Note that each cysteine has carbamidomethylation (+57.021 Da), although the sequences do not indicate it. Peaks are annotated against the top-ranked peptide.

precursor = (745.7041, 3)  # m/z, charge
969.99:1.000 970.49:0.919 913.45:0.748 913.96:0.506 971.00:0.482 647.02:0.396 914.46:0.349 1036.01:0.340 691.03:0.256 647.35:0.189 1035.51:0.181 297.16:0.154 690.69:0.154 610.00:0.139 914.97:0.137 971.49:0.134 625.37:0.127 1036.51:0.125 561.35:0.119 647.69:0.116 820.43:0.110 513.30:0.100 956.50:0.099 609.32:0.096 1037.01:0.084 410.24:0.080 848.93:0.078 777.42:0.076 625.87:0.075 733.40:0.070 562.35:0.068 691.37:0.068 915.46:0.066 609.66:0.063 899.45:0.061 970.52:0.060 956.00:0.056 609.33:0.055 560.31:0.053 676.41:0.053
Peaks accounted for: y2 +MF = 297.16, y3 +L = 410.24, b5 = 513.30, b10 2+ = 561.35, b12 2+ +GA = 625.37, b14 2+ +TD = 733.40, b16 2+ +SS = 820.43, b17 2+ +G = 848.93, b18 2+ +E = 913.45, b19 2+ +L = 969.99, b19 3+ = 647.02, b20 2+ +M = 1036.01, b20 3+ = 691.03
Best candidate: ARGLDPERIIGATDSSGELMF, 99%
Source protein: Chromobox protein homolog 3 (CBX3, Q13185); Position in protein: 118-138; Residues whose order the peaks leave open: A1-D5, P6-I10, G11-A12, T13-D14

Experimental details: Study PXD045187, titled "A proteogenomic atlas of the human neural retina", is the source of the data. The biological material was derived from Homo sapiens. The sample: material: neural retina; clinical group: healthy (no visual impairment). Proteolysis was carried out with chymotrypsin. What were the spectra measured on? timsTOF Pro 2. Fragment tolerance: 0.5 m/z.